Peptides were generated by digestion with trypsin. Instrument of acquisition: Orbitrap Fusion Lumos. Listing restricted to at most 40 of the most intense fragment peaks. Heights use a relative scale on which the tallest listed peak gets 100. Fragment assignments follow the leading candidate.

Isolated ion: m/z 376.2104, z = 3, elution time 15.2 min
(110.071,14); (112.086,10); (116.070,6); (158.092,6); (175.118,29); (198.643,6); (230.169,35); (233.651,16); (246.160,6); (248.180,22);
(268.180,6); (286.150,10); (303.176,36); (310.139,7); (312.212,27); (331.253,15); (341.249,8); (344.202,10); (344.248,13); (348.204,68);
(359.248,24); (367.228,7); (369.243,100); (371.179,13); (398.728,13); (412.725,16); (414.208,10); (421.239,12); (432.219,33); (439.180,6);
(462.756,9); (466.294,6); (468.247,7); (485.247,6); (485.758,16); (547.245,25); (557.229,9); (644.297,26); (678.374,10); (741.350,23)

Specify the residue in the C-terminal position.
The residue is arginine (R).

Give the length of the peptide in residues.
Its length is 7 residues.

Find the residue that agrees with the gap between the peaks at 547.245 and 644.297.
Here the gap is 97.052, a match for proline (P) with its residue mass of 97.053.

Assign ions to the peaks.
175.12 = y1+ +R, 303.18 = y2+ +Q, 432.22 = y3+ +E, 547.25 = y4+ +D, 644.30 = y5+ +P, 741.35 = y6+ +P, 371.18 = y6++, 348.20 = b4++, 412.73 = b5++ +E, 158.09 = y1-NH3+, 286.15 = y2-NH3+, 414.21 = y3-H2O+, 466.29 = b2-NH3+, 233.65 = b2-NH3++, 678.37 = b4-NH3+, 310.14 = internal-PPD, 439.18 = internal-PPDE, 112.09 = imm R-NH3, 230.17 = whole tag

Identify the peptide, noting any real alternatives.
(tmt)-RPPDEQR
Estimated probability: 0.99

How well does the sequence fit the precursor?
The calculated value is m/z 376.2104, and the resulting error is 0.0 ppm.

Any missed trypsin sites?
No missed sites.

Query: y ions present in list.
y1, y2, y3, y4, y5 and y6.